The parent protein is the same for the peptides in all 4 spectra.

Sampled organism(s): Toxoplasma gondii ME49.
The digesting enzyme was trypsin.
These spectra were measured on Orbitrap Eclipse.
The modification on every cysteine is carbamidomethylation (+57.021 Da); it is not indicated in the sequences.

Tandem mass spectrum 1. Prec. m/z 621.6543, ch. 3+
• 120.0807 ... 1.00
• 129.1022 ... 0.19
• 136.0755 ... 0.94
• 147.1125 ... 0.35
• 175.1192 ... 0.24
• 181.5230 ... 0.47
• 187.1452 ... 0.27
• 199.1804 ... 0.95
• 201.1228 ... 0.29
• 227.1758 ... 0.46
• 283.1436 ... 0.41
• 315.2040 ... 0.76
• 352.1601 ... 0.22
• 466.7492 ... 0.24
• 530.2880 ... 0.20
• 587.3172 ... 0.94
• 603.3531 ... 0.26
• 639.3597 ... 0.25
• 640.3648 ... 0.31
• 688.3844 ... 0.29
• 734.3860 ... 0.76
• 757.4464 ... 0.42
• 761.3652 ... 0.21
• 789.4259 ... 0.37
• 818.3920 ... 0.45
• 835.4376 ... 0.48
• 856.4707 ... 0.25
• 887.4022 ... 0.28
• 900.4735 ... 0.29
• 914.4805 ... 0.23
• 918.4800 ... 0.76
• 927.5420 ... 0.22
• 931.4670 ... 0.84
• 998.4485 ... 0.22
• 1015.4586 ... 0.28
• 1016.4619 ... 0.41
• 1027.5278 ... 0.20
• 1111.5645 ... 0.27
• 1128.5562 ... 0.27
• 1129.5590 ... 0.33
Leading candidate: YFDVHVGLPTFGGSAPAK, 99%
Identified fragments:
120.0807	immonium F
129.1022	y1-H2O
136.0755	immonium Y
147.1125	y1
201.1228	y2-NH3
283.1436	a2
315.2040	y3
352.1601	int(DVH)
466.7492	y10(2+)
530.2880	y6
587.3172	y7
734.3860	y8
761.3652	b6
818.3920	b7
835.4376	y9
914.4805	y10-H2O
931.4670	b8
1111.5645	b10-H2O
1129.5590	b10

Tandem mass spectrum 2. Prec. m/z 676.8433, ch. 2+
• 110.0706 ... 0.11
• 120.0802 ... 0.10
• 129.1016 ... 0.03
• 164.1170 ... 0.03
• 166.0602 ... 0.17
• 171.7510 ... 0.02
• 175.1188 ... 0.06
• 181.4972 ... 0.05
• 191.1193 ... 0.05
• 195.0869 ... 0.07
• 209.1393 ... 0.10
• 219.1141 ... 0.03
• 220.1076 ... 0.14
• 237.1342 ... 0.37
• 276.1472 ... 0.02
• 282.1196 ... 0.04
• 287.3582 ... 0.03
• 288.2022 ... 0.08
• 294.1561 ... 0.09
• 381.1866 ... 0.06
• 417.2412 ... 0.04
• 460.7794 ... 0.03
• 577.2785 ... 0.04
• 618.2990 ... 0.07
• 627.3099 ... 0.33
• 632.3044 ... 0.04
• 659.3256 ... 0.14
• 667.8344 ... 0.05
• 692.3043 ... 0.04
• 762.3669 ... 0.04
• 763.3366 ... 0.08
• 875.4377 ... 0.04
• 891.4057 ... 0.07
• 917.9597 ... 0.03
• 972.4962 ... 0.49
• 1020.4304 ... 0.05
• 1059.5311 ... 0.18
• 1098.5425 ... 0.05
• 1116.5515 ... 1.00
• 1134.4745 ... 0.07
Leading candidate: VHGSPLSEEELR, 99%
Identified fragments:
110.0706	immonium H
175.1188	y1
195.0869	int(HG)
209.1393	a2
237.1342	b2
276.1472	b3-H2O
282.1196	int(HGS)
288.2022	y2
294.1561	b3
381.1866	b4
417.2412	y3
618.2990	y11-H2O(2+)
627.3099	y11(2+)
667.8344	p-H2O(2+)
762.3669	y6
875.4377	y7
972.4962	y8
1059.5311	y9
1098.5425	y10-H2O
1116.5515	y10

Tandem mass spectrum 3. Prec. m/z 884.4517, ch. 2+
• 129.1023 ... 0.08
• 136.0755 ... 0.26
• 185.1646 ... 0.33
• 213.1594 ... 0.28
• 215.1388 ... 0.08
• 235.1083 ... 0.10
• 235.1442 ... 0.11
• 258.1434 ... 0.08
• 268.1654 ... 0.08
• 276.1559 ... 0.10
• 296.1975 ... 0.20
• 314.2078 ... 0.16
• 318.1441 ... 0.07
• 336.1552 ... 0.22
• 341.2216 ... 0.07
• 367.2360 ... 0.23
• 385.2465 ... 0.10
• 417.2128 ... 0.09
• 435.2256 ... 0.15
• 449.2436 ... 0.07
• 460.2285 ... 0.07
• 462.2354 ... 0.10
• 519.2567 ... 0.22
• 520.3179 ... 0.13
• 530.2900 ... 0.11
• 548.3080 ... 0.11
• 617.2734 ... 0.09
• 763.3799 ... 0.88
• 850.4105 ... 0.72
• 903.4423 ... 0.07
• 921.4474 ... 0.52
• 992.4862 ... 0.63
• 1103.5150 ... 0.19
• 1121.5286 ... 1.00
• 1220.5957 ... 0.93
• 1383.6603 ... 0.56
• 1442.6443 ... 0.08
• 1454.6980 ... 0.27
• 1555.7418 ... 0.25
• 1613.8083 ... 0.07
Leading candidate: VLTAYVEAASPFGWEK, 99%
Identified fragments:
129.1023	y1-H2O
136.0755	immonium Y
185.1646	a2
213.1594	b2
215.1388	int(LT)
235.1083	int(AY)
258.1434	y2-H2O
276.1559	y2
296.1975	b3-H2O
314.2078	b3
318.1441	int(TAY-H2O)
336.1552	int(TAY)
367.2360	b4-H2O
385.2465	b4
435.2256	int(TAYV)
449.2436	int(LTAY)
462.2354	y3
519.2567	y4
548.3080	b5
617.2734	int(PFGWE)
763.3799	y6
850.4105	y7
903.4423	y8-H2O
921.4474	y8
992.4862	y9
1103.5150	y10-H2O
1121.5286	y10
1220.5957	y11
1383.6603	y12
1454.6980	y13
1555.7418	y14

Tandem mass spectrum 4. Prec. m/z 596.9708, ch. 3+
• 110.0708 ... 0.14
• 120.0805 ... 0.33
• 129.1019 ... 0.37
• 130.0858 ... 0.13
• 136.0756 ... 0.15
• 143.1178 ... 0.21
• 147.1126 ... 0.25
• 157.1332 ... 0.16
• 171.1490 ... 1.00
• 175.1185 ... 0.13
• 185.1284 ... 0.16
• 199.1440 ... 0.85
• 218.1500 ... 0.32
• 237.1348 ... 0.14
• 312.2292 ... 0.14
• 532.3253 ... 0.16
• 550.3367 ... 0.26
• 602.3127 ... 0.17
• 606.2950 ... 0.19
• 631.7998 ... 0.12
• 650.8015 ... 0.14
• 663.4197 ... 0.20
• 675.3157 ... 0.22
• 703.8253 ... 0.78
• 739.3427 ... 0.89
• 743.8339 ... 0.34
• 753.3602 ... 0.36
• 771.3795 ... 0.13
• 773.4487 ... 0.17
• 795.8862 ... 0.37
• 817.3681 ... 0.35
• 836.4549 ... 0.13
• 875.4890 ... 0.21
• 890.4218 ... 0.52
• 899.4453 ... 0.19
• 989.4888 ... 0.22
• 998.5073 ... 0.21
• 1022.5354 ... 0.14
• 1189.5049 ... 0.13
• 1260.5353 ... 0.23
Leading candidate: VVIAGSGSEVHFCVEAK, 99%
Identified fragments:
110.0708	immonium H
120.0805	immonium F
129.1019	y1-H2O
130.0858	y1-NH3
147.1126	y1
157.1332	int(IA-CO)
171.1490	a2
185.1284	int(IA)
199.1440	b2
218.1500	y2
237.1348	int(VH)
312.2292	b3
606.2950	y5
631.7998	y11(2+)
675.3157	y12(2+)
703.8253	y13(2+)
739.3427	y14(2+)
753.3602	y6
795.8862	y15(2+)
890.4218	y7
989.4888	y8

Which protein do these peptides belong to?
Transketolase (TGME49_318310, S8F9G6).

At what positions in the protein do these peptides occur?
VHGSPLSEEELR (291-302), VVIAGSGSEVHFCVEAK (584-600), VLTAYVEAASPFGWEK (642-657), YFDVHVGLPTFGGSAPAK (658-675).

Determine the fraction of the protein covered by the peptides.
63 of the 699 residues, or 9%.